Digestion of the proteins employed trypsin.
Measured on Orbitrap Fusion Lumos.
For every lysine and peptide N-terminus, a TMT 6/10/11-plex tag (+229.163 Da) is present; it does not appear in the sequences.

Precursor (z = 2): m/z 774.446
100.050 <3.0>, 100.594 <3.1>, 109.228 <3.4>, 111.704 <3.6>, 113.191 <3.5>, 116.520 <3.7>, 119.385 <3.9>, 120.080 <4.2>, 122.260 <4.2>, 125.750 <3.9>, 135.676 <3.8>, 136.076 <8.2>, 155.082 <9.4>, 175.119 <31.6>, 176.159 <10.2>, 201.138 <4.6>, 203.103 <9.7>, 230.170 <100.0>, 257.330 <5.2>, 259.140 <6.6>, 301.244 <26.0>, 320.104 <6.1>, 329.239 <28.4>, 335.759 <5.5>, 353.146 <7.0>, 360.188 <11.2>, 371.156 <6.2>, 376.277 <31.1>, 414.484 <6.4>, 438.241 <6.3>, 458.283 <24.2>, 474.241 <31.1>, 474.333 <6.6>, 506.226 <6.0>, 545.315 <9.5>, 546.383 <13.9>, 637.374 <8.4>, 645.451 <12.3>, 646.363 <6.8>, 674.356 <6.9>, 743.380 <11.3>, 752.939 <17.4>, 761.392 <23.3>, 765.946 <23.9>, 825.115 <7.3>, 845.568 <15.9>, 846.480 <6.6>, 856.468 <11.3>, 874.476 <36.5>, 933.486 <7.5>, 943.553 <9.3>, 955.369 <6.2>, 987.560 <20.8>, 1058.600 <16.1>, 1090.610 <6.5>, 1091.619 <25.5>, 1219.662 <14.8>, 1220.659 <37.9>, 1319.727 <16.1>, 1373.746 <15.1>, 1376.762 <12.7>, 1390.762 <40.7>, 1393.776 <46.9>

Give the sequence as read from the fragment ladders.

Neutral precursor mass: 1546.877 Da, from m/z 774.446 at charge 2+.

The y ladder begins at 19.018 (water plus a proton) and is read from the C-terminus:
y1 175.119: +156.101 = R
y? 1090.610: +915.491 = a stretch of undetermined residues
y? 1219.662: +129.052 = E
The gap from the last y ion to the whole peptide (MH+) is 328.22, which corresponds to V with the terminal +229.16

The b series is read from the N-terminus and starts from a proton (1.007):
b1 329.239: +328.232 = V with the terminal +229.16
b2 458.283: +129.044 = E
b3 545.315: +87.032 = S
b4 674.356: +129.041 = E
b5 761.392: +87.036 = S
b6 874.476: +113.084 = L/I
b7 987.560: +113.084 = L/I
b8 1058.600: +71.040 = A

Across the two ladders, b 1058.600 to the complement of y 175.119: 315.17 = a stretch of undetermined residues

Sequence with mass gaps: VESESLLA[315.17 Da]R. L stands for leucine or isoleucine, which have the same mass.

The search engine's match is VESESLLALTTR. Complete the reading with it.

315.17: LTT, 315.179 by calculation
Whole peptide: calculated 1546.877 Da, measured 1546.877.

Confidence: very high
Explained peaks: y1 = 175.119 | whole tag = 230.170 | y2-NH3 = 259.140 | a1 = 301.244 | b1 = 329.239 | y3-NH3 = 360.188 | b2 = 458.283 | b3 = 545.315 | a4 = 646.363 | b4 = 674.356 | b5-H2O = 743.380 | b5 = 761.392 | prec-NH3(2+) = 765.946 | a6 = 846.480 | b6-H2O = 856.468 | b6 = 874.476 | b7 = 987.560 | b8 = 1058.600 | y10 = 1090.610 | y11 = 1219.662